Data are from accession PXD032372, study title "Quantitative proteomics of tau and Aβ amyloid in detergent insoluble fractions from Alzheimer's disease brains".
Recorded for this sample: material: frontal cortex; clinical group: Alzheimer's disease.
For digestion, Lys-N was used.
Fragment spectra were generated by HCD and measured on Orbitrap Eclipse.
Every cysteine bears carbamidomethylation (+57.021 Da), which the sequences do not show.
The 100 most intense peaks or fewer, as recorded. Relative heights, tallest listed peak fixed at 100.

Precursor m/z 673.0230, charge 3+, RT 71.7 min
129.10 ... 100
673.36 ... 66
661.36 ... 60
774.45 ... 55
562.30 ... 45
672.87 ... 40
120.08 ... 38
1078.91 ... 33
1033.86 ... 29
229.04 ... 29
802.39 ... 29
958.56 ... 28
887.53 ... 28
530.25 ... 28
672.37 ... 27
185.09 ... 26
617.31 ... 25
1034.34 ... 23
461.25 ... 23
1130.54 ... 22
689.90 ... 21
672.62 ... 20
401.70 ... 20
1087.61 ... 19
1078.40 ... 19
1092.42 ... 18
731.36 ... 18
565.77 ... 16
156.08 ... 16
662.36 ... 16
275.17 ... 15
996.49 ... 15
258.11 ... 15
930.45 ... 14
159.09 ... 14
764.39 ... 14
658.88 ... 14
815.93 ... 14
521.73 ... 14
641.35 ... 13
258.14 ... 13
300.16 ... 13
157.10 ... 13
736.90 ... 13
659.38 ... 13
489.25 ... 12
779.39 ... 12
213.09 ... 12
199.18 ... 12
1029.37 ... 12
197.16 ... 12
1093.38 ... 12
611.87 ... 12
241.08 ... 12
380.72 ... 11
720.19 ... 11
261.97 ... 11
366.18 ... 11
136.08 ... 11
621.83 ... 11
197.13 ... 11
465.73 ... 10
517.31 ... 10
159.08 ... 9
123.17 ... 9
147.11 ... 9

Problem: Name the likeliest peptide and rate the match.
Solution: {"KCSLQNAQEALIVTWQK": "99%"}

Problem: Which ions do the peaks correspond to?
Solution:
y1-H2O 129.10
y1 147.11
imm(W) 159.09
internal-QE 258.11
y2-NH3 258.14
y2 275.17
b5-H2O^2+ 300.16
b6^2+ 366.18
b7^2+ 401.70
y3 461.25
b8^2+ 465.73
b4 489.25
b9-NH3^2+ 521.73
b9^2+ 530.25
y4 562.30
b10^2+ 565.77
b5 617.31
y5 661.36
b6 731.36
y6 774.45
b7 802.39
y7 887.53
b8 930.45
y8 958.56
y9 1087.61
b10 1130.54

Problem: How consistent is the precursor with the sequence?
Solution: The error is +0.5 ppm, given a calculated m/z of 673.0227.